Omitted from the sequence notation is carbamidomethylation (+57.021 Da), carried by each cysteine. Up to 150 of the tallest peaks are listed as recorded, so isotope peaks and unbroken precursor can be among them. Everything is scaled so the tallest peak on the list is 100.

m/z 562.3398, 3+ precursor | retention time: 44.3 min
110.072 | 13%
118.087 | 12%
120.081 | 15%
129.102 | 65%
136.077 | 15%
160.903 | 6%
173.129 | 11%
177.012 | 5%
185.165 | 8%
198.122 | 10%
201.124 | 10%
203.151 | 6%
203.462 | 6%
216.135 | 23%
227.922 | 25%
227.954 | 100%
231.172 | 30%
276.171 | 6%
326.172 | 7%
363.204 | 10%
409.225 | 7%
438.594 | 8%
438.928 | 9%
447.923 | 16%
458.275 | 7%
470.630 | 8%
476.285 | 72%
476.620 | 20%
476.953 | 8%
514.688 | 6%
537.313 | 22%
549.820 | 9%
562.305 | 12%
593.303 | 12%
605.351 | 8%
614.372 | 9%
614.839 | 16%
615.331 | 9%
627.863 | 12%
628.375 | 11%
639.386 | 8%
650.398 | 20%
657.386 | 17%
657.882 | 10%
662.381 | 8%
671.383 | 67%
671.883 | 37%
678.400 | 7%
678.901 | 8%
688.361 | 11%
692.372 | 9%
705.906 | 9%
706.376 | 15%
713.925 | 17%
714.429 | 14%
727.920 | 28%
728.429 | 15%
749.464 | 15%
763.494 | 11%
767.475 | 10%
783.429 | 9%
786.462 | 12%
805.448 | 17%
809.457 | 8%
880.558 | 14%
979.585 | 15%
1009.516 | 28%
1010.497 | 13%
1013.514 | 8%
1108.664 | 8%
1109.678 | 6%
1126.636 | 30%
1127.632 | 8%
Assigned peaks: 118.087 y1 +V | 231.172 y2 +L | 639.386 y6 | 767.475 y7 +K | 880.558 y8 +L | 1108.664 y10 +EV | 678.901 y12++ +FT | 786.462 y14++ +SK | 201.124 b2 +IS | 476.285 b4 +KF | 706.376 b6 +TE | 805.448 b7 +V | 671.383 b12++ | 727.920 b13++ +L | 749.464 y7-H2O | 458.275 b4-H2O | 688.361 b6-H2O | 662.381 b12-H2O++ | 173.129 a2 | 363.204 internal SKF | 110.072 imm H | 120.081 imm F | 671.883 b12++ 13C | 728.429 b13++ 13C
Putative peptide: ISKFTEVLKTHGLLV - confident, 99%
Formula: C79H133N19O21; Calculated monoisotopic mass: 1683.9923 Da; Intensity explained: 39%; Backbone bonds with an ion: 12 of 14; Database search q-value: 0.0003; Measured neutral mass: 1683.998 Da

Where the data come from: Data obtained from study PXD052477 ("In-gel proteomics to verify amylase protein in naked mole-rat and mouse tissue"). Species in the dataset: Mus musculus and Heterocephalus glaber. The study asks how naked mole-rat hearts handle glycogen under anoxia and whether amylase protein is present in naked mole-rat and mouse organs. Heart, liver and brain homogenates from both species were separated by SDS-PAGE, and bands in the expected amylase size ranges were excised and analysed by proteomics to verify amylase. Recorded for this sample: extract: in-gel tryptic digest. Proteins were proteolysed with trypsin. MS2 spectra: HCD, acquired on Orbitrap Exploris 480.